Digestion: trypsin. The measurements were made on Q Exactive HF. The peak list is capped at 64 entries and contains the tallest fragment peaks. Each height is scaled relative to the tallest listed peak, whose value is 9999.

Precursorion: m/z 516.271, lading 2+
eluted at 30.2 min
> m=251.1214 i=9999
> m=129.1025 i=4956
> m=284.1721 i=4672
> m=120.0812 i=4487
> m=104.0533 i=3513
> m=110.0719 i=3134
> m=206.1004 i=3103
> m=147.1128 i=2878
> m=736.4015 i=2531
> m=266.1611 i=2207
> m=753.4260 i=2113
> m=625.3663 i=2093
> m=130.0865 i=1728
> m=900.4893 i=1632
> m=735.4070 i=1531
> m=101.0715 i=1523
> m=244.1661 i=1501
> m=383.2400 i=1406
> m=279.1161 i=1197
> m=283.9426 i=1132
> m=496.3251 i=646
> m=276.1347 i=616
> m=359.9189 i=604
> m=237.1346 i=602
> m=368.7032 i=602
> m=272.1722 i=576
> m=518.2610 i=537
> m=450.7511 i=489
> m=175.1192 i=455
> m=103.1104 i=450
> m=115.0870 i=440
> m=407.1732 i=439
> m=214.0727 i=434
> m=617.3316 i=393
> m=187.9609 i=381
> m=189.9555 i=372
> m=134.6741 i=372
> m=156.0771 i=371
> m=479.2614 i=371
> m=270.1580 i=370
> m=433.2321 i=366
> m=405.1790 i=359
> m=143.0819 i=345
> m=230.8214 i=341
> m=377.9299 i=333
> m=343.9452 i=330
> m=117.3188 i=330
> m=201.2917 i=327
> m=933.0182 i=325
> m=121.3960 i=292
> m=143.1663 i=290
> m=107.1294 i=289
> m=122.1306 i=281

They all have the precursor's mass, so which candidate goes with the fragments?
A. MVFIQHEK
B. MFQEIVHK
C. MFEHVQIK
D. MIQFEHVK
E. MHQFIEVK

It is B, MFQEIVHK.

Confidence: almost certain, 99%
Annotation:
| m/z | ion |
|---|---|
| 251.1214 | a2 |
| 129.1025 | y1-H2O |
| 284.1721 | y2 |
| 120.0812 | F immonium |
| 104.0533 | M immonium |
| 110.0719 | H immonium |
| 147.1128 | y1 |
| 736.4015 | y6-NH3 |
| 266.1611 | y2-H2O |
| 753.4260 | y6 |
| 625.3663 | y5 |
| 130.0865 | y1-NH3 |
| 900.4893 | y7 |
| 101.0715 | Q immonium |
| 383.2400 | y3 |
| 279.1161 | b2 |
| 496.3251 | y4 |
| 276.1347 | internal FQ |
| 237.1346 | internal VH |
| 368.7032 | y6-NH3^2 |
| 518.2610 | internal FQEI |
| 450.7511 | y7^2 |
| 407.1732 | b3 |
| 479.2614 | internal EIVH |
| 405.1790 | internal FQE |